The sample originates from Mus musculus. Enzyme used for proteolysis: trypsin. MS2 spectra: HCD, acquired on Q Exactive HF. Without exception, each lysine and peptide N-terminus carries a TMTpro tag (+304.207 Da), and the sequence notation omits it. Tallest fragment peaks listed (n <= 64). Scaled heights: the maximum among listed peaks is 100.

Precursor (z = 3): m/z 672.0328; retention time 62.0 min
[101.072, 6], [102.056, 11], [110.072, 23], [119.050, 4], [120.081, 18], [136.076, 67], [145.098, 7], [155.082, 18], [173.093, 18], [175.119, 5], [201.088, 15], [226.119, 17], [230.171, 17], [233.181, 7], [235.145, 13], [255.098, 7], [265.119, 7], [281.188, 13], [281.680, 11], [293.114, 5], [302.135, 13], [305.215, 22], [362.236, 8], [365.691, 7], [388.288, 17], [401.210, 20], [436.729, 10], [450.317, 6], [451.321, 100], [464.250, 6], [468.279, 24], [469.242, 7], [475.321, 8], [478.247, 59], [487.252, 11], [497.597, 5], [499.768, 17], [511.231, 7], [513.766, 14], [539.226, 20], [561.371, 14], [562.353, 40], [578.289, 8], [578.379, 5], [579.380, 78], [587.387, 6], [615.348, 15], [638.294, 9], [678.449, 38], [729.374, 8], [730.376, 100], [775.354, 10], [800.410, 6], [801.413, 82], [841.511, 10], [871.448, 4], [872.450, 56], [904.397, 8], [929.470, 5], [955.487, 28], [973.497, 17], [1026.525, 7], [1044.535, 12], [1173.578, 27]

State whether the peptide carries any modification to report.
No modification to report.

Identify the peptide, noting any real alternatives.
1. YFDAATAEYVQK 99%

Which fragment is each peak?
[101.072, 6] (immonium Q), [102.056, 11] (immonium E), [110.072, 23] (unassigned), [119.050, 4] (unassigned), [120.081, 18] (immonium F), [136.076, 67] (immonium Y), [145.098, 7] (internal-AT-CO), [155.082, 18] (internal-AT-H2O), [173.093, 18] (internal-AT), [175.119, 5] (unassigned), [201.088, 15] (internal-AE), [226.119, 17] (unassigned), [230.171, 17] (unassigned), [233.181, 7] (unassigned), [235.145, 13] (unassigned), [255.098, 7] (unassigned), [265.119, 7] (internal-EY-CO), [281.188, 13] (unassigned), [281.680, 11] (y2-NH3++), [293.114, 5] (internal-EY), [302.135, 13] (internal-TAE), [305.215, 22] (intact tag), [362.236, 8] (unassigned), [365.691, 7] (unassigned), [388.288, 17] (unassigned), [401.210, 20] (unassigned), [436.729, 10] (unassigned), [450.317, 6] (unassigned), [451.321, 100] (y1+), [464.250, 6] (unassigned), [468.279, 24] (b1+), [469.242, 7] (unassigned), [475.321, 8] (unassigned), [478.247, 59] (unassigned), [487.252, 11] (unassigned), [497.597, 5] (unassigned), [499.768, 17] (unassigned), [511.231, 7] (unassigned), [513.766, 14] (unassigned), [539.226, 20] (unassigned), [561.371, 14] (y2-H2O+), [562.353, 40] (y2-NH3+), [578.289, 8] (unassigned), [578.379, 5] (unassigned), [579.380, 78] (y2+), [587.387, 6] (unassigned), [615.348, 15] (b2+), [638.294, 9] (unassigned), [678.449, 38] (y3+), [729.374, 8] (unassigned), [730.376, 100] (b3+), [775.354, 10] (unassigned), [800.410, 6] (unassigned), [801.413, 82] (b4+), [841.511, 10] (y4+), [871.448, 4] (unassigned), [872.450, 56] (b5+), [904.397, 8] (unassigned), [929.470, 5] (unassigned), [955.487, 28] (b6-H2O+), [973.497, 17] (b6+), [1026.525, 7] (b7-H2O+), [1044.535, 12] (b7+), [1173.578, 27] (b8+)